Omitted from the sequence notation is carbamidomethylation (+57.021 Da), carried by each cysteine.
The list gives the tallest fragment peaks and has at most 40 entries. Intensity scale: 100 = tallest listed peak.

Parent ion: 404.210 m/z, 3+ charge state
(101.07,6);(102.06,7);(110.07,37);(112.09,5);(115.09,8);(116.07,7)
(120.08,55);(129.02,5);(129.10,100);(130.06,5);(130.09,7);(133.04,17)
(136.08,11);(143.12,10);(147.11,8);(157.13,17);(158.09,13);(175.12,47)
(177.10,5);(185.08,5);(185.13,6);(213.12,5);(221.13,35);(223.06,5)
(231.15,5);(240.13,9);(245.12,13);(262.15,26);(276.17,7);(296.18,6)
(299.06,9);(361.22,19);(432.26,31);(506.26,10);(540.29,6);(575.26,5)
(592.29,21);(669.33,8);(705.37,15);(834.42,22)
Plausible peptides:
  TFKEICAVSR, 0.90
Mods: only the fixed ones; Molecular formula: C52H87N15O16S; Calculated mass: 1209.6176 Da; Matched intensity: 55%; From protein: Transcription initiation factor IIB (GTF2B, Q00403); Protein positions: 176-185; Species: Homo sapiens; Precursor neutral mass: 1209.608 Da; Stretches of unproven order: T1-K3
Fragment ions:
(101.07,6) <?>;(102.06,7) <immonium E>;(110.07,37) <?>;(112.09,5) <immonium R-NH3>;(115.09,8) <?>;(116.07,7) <?>
(120.08,55) <immonium F>;(129.02,5) <?>;(129.10,100) <?>;(130.06,5) <?>;(130.09,7) <?>;(133.04,17) <immonium C(cam)>
(136.08,11) <?>;(143.12,10) <?>;(147.11,8) <?>;(157.13,17) <?>;(158.09,13) <y1-NH3>;(175.12,47) <y1>
(177.10,5) <?>;(185.08,5) <?>;(185.13,6) <?>;(213.12,5) <?>;(221.13,35) <a2>;(223.06,5) <?>
(231.15,5) <?>;(240.13,9) <?>;(245.12,13) <y2-NH3>;(262.15,26) <y2>;(276.17,7) <internal FK>;(296.18,6) <?>
(299.06,9) <?>;(361.22,19) <y3>;(432.26,31) <y4>;(506.26,10) <b4>;(540.29,6) <?>;(575.26,5) <y5-NH3>
(592.29,21) <y5>;(669.33,8) <?>;(705.37,15) <y6>;(834.42,22) <y7>

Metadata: The biological source of the sample is Homo sapiens. Experimental condition: material: peripheral blood mononuclear cells; treatment: inflammatory stimulation; extract: nuclear proteins; method: Q Exactive LC-MS/MS. Protein cleavage by trypsin. Precursor fragmentation: HCD.